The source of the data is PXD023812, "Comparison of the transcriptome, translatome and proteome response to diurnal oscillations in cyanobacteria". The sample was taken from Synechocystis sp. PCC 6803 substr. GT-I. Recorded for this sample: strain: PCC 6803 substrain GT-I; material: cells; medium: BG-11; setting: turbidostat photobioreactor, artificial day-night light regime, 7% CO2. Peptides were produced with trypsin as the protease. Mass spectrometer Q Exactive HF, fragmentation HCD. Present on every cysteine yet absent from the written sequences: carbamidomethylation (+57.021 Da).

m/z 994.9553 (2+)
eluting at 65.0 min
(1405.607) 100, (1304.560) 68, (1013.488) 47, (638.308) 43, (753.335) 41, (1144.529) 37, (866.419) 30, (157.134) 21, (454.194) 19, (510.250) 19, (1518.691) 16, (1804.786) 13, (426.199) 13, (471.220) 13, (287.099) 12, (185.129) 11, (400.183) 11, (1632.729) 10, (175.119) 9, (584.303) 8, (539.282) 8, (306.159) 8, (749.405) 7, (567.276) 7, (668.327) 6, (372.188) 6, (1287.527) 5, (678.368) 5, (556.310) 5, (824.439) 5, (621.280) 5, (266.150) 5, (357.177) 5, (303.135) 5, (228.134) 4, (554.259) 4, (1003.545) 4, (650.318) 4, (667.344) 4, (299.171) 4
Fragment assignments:
y1+ +R 175.119
y2+ +M 306.159
y4+ +GF 510.250
y5+ +Q 638.308
y6+ +D 753.335
y7+ +I 866.419
y8+ +F 1013.488
y9+ +M 1144.529
y10+ +C 1304.560
y11+ +T 1405.607
y12+ +L 1518.691
y13+ +N 1632.729
y15+ +GD 1804.786
b2+ +AI 185.129
b4+ +GD 357.177
b5+ +N 471.220
b6+ +L 584.303
y5-NH3+ 621.280
y10-NH3+ 1287.527
b5-NH3+ 454.194
b6-NH3+ 567.276
b7-H2O+ 667.344
b7-NH3+ 668.327
a2+ 157.134
a6+ 556.310
int. NL 228.134
int. GDN 287.099
int. IGDN 400.183
Peptide call: AIGDNLTCMFIDQGFMR
Confidence: 99%
Alternative assignments: n/a
Formula: C85H133N23O26S3 | Mass error: +0.3 ppm | Explained intensity: 89% | Backbone bonds with an ion: 13 of 16 | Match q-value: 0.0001 | Neutral mass: 1987.896 Da | Order taken from the database: A1-I2, G3-D4, G14-F15